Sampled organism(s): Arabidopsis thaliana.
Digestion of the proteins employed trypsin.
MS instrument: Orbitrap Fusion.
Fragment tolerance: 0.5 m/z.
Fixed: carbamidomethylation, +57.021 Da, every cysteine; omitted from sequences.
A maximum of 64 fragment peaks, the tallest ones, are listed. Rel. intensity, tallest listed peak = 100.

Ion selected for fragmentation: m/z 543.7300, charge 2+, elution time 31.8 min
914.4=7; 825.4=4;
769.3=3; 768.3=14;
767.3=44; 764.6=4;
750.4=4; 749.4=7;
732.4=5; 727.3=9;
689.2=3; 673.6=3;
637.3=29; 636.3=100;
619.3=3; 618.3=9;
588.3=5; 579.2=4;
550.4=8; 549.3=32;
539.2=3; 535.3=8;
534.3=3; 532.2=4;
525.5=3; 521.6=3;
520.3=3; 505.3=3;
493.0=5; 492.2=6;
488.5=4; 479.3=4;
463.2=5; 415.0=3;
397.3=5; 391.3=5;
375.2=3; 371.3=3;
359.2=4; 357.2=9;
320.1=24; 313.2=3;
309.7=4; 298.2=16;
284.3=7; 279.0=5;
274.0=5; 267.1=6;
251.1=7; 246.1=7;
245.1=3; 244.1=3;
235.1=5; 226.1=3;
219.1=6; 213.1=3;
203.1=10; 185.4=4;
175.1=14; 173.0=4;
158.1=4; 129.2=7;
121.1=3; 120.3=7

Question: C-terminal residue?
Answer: R, arginine.

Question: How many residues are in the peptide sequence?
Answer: 10 residues.

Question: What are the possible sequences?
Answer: GDFMSGTTDR
Confidence: 99%

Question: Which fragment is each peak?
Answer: y1-NH3 = 158.1, b2 = 173.0, y1 = 175.1, b3 = 320.1, y3 = 391.3, y4 = 492.2, y5-NH3 = 532.2, y5 = 549.3, y5 M+1 = 550.4, y6-H2O = 618.3, y6 = 636.3, y6 M+1 = 637.3, y7 = 767.3, y7 M+1 = 768.3, y8 = 914.4

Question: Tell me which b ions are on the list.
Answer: b2 and b3.

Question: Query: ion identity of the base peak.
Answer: m/z 636.3 is identified as y6, representing the last 6 residues (SGTTDR), charge 1+.